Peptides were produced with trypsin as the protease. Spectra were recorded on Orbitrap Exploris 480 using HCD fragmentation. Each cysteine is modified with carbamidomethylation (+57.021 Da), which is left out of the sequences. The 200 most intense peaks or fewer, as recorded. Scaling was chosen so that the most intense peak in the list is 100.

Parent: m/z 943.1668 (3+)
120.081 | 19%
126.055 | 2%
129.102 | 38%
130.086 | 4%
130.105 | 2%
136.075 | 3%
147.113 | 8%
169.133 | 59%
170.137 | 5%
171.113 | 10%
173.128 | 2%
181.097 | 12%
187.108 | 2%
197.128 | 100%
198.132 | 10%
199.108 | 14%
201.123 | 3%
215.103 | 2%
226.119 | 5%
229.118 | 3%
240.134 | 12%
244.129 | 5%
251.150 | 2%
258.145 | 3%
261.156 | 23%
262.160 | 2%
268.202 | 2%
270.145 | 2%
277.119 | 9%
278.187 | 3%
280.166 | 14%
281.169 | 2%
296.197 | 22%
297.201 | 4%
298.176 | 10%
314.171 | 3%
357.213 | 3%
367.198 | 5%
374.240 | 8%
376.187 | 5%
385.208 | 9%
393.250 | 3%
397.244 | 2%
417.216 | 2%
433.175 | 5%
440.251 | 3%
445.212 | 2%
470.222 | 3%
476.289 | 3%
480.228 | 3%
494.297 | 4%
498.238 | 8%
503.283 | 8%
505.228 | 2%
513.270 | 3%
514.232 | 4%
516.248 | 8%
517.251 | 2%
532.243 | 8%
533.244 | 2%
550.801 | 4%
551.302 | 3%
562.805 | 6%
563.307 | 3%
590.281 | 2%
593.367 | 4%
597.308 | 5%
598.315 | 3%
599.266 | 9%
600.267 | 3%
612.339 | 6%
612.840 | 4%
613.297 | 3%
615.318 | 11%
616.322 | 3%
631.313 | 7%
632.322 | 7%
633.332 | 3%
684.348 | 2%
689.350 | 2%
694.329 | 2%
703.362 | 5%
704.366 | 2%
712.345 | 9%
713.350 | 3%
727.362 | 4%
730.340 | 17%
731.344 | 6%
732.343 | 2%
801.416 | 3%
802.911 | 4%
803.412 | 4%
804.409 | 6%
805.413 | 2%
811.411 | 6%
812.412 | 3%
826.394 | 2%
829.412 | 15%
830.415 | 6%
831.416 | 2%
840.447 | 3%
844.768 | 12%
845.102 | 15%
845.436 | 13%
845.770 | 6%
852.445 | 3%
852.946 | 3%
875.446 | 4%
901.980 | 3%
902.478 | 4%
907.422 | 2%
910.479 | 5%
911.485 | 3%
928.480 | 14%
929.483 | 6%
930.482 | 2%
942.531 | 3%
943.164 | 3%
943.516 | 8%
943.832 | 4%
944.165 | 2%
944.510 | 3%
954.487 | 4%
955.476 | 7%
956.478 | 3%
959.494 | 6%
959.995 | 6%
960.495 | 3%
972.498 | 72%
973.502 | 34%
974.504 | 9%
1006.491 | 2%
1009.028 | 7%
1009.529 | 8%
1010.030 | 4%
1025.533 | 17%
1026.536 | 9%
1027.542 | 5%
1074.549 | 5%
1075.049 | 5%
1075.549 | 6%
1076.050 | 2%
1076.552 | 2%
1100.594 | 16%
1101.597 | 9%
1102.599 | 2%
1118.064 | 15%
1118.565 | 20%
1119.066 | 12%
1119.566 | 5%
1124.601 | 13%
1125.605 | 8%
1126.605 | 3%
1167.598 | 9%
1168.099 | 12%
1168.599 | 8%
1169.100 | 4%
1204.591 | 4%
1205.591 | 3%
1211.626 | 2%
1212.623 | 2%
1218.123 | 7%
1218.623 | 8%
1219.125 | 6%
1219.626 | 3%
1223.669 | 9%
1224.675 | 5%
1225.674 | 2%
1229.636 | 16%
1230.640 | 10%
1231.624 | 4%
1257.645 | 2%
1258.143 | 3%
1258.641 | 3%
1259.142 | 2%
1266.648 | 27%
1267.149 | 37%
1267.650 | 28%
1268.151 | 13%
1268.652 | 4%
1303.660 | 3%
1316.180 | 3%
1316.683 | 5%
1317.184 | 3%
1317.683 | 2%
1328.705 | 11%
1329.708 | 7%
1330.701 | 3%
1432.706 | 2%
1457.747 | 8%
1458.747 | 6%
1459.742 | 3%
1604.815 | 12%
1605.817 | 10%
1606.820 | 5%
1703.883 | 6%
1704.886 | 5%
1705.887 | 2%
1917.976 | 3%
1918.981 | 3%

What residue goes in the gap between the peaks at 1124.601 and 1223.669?
Observed 99.068, residue mass 99.068, matched to valine (V).

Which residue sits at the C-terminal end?
K (lysine).

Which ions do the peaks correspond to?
[(147.113, "y_1"), (261.156, "y_2"), (374.240, "y_3"), (503.283, "y_4"), (632.322, "y_5"), (703.362, "y_6"), (804.409, "y_7"), (875.446, "y_8"), (972.498, "y_9"), (1100.594, "y_10"), (550.801, "y_10++"), (1229.636, "y_11"), (615.318, "y_11++"), (1328.705, "y_12"), (1457.747, "y_13"), (1604.815, "y_14"), (802.911, "y_14++"), (1703.883, "y_15"), (852.445, "y_15++"), (901.980, "y_16++"), (1917.976, "y_17"), (959.494, "y_17++"), (1009.028, "y_18++"), (1074.549, "y_19++"), (1118.064, "y_20++"), (1167.598, "y_21++"), (1218.123, "y_22++"), (1266.648, "y_23++"), (844.768, "y_23+++"), (1316.180, "y_24++"), (197.128, "b_2"), (296.197, "b_3"), (393.250, "b_4"), (494.297, "b_5"), (593.367, "b_6"), (1025.533, "b_10"), (1124.601, "b_11"), (1223.669, "b_12"), (129.102, "y_1-H2O"), (130.086, "y_1-NH3"), (244.129, "y_2-NH3"), (357.213, "y_3-NH3"), (954.487, "y_9-H2O"), (955.476, "y_9-NH3"), (1211.626, "y_11-H2O"), (1257.645, "y_23-H2O++"), (278.187, "b_3-H2O"), (476.289, "b_5-H2O"), (169.133, "a_2"), (268.202, "a_3"), (943.164, "parent+++"), (171.113, "int PT-CO"), (173.128, "int TV-CO"), (181.097, "int PT-H2O"), (187.108, "int VS"), (199.108, "int PT"), (201.123, "int TV"), (215.103, "int VD"), (229.118, "int EV"), (240.134, "int EK-H2O"), (258.145, "int EK"), (270.145, "int PAT"), (277.119, "int FE"), (280.166, "int VPT-H2O"), (298.176, "int VPT"), (314.171, "int VDV"), (376.187, "int VFE"), (385.208, "int PTVS"), (397.244, "int VPTV"), (417.216, "int VSMV"), (433.175, "int SMVD"), (445.212, "int MVDV"), (470.222, "int PATAE"), (505.228, "int FEVE"), (516.248, "int PTVSM"), (599.266, "int PATAEE"), (120.081, "imm. F"), (130.105, "y_1-H2O isotope"), (170.137, "a_2 isotope"), (198.132, "b_2 isotope"), (262.160, "y_2 isotope"), (281.169, "int VPT-H2O isotope"), (297.201, "b_3 isotope"), (517.251, "int PTVSM isotope"), (551.302, "y_10++ isotope"), (600.267, "int PATAEE isotope"), (633.332, "y_5 isotope"), (704.366, "y_6 isotope"), (803.412, "y_14++ isotope"), (805.413, "y_7 isotope"), (845.102, "y_23+++ isotope"), (845.436, "y_23+++ 2nd isotope"), (845.770, "y_23+++ 3rd isotope"), (852.946, "y_15++ isotope"), (902.478, "y_16++ isotope"), (956.478, "y_9-NH3 isotope"), (959.995, "y_17++ isotope"), (960.495, "y_17++ 2nd isotope"), (973.502, "y_9 isotope"), (974.504, "y_9 2nd isotope"), (1009.529, "y_18++ isotope"), (1010.030, "y_18++ 2nd isotope"), (1026.536, "b_10 isotope"), (1027.542, "b_10 2nd isotope"), (1075.049, "y_19++ isotope"), (1075.549, "y_19++ 2nd isotope"), (1076.050, "y_19++ 3rd isotope"), (1101.597, "y_10 isotope"), (1102.599, "y_10 2nd isotope"), (1118.565, "y_20++ isotope"), (1119.066, "y_20++ 2nd isotope"), (1119.566, "y_20++ 3rd isotope"), (1125.605, "b_11 isotope"), (1126.605, "b_11 2nd isotope"), (1168.099, "y_21++ isotope"), (1168.599, "y_21++ 2nd isotope"), (1169.100, "y_21++ 3rd isotope"), (1212.623, "y_11-H2O isotope"), (1218.623, "y_22++ isotope"), (1219.125, "y_22++ 2nd isotope"), (1219.626, "y_22++ 3rd isotope"), (1224.675, "b_12 isotope"), (1225.674, "b_12 2nd isotope"), (1230.640, "y_11 isotope"), (1258.143, "y_23-H2O++ isotope"), (1258.641, "y_23-H2O++ 2nd isotope"), (1259.142, "y_23-H2O++ 3rd isotope"), (1267.149, "y_23++ isotope"), (1267.650, "y_23++ 2nd isotope"), (1268.151, "y_23++ 3rd isotope"), (1316.683, "y_24++ isotope"), (1317.184, "y_24++ 2nd isotope"), (1317.683, "y_24++ 3rd isotope"), (1329.708, "y_12 isotope"), (1330.701, "y_12 2nd isotope"), (1458.747, "y_13 isotope"), (1459.742, "y_13 2nd isotope"), (1605.817, "y_14 isotope"), (1606.820, "y_14 2nd isotope"), (1704.886, "y_15 isotope"), (1705.887, "y_15 2nd isotope"), (1918.981, "y_17 isotope")]

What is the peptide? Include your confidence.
{"VPVPTVSMVDVVFEVEKPATAEEINK": "99%"}